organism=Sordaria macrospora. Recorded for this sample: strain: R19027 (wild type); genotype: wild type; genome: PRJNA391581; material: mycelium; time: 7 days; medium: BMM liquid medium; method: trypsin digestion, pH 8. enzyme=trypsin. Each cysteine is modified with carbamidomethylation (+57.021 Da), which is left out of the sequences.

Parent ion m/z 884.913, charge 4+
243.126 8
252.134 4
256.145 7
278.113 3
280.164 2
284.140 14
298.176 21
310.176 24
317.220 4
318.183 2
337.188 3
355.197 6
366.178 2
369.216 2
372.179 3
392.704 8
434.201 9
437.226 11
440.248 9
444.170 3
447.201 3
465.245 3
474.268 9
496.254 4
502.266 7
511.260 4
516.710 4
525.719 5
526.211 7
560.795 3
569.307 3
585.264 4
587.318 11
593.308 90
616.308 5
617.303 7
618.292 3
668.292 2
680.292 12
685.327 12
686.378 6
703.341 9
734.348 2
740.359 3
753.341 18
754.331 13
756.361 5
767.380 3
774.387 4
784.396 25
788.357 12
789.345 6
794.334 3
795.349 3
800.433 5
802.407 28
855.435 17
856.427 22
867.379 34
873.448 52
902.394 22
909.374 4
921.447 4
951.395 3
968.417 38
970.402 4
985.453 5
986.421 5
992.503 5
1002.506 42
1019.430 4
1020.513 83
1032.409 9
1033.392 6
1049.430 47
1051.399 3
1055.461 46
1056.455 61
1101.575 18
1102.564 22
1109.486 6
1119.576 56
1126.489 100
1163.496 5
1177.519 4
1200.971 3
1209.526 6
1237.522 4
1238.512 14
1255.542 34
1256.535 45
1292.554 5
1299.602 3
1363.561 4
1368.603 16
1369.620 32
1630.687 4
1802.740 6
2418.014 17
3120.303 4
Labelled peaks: 256.145 (int. PW-CO), 278.113 (int. YN), 280.164 (int. PIS-H2O), 284.140 (int. PW), 298.176 (int. PIS), 310.176 (y2), 318.183 (int. VAF), 355.197 (int. PISG), 434.201 (b4), 440.248 (int. PATVA), 444.170 (int. CPW), 447.201 (int. PWY), 496.254 (y3), 502.266 (int. PISGF), 585.264 (b6-NH3), 587.318 (int. PATVAF), 593.308 (y4), 616.308 (int. PISGFN), 685.327 (b7-H2O), 703.341 (b7), 753.341 (y5), 784.396 (b8-H2O), 802.407 (b8), 855.435 (b9-H2O), 856.427 (b9-NH3), 867.379 (y6), 873.448 (b9), 951.395 (y7-NH3), 968.417 (y7), 1002.506 (b10-H2O), 1020.513 (b10), 1032.409 (y17++), 1055.461 (y8), 1101.575 (b11-H2O), 1102.564 (b11-NH3), 1109.486 (y9-NH3), 1119.576 (b11), 1126.489 (y9), 1177.519 (y21-CH4SO++), 1209.526 (y21++), 1237.522 (y10-H2O), 1238.512 (y10-NH3), 1255.542 (y10), 1256.535 (y10 iso1), 1368.603 (y11), 1630.687 (y13), 1802.740 (y15), 2418.014 (y21)
Peptide matches:
- VGYNPATVAFVPISGFNGDN(+0.98)M(+15.99)LEASTNCPWYK | likely
- VGYNPATVAFVPISGFN(+0.98)GDNM(+15.99)LEASTNCPWYK | long shot
The site of the modification is ambiguous.
Species: Sordaria macrospora
Precursor neutral mass: 3535.623 Da